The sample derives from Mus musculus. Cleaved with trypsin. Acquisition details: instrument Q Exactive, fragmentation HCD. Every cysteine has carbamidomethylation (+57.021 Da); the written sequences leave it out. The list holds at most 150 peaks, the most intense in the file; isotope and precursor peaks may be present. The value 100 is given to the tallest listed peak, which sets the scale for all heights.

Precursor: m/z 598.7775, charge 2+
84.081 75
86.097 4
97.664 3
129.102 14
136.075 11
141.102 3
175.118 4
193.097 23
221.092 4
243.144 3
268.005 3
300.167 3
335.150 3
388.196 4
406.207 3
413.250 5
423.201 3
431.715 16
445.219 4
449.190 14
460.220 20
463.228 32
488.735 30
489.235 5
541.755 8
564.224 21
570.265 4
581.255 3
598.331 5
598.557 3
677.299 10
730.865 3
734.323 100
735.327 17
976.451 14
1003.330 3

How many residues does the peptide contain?
Number of residues: 9.

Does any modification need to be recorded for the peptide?
Yes, record a diglycine remnant of ubiquitin on K3.

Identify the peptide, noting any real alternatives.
{"GYK[GG]GLDNCR": "confident, 99%"}

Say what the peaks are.
m/z 175.12: y1
m/z 335.15: y2
m/z 449.19: y3
m/z 564.22: y4
m/z 677.30: y5
m/z 734.32: y6
m/z 976.45: y7
m/z 488.74: y7^2+
m/z 570.27: y8^2+
m/z 221.09: b2
m/z 463.23: b3
m/z 445.22: b3-H2O
m/z 193.10: a2
m/z 300.17: int. K[GG]G
m/z 406.21: int. YK[GG]
m/z 413.25: int. K[GG]GL
m/z 86.10: imm. L/I
m/z 136.08: imm. Y
m/z 489.24: y7^2+ M+1
m/z 735.33: y6 M+1

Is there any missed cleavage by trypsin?
None were missed.

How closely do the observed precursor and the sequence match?
The mass error is 0.0 ppm, as the calculated m/z is 598.7775.

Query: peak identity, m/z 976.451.
At m/z 976.451 the ion is y7, which denotes the last 7 residues (KGLDNCR), charge 1+.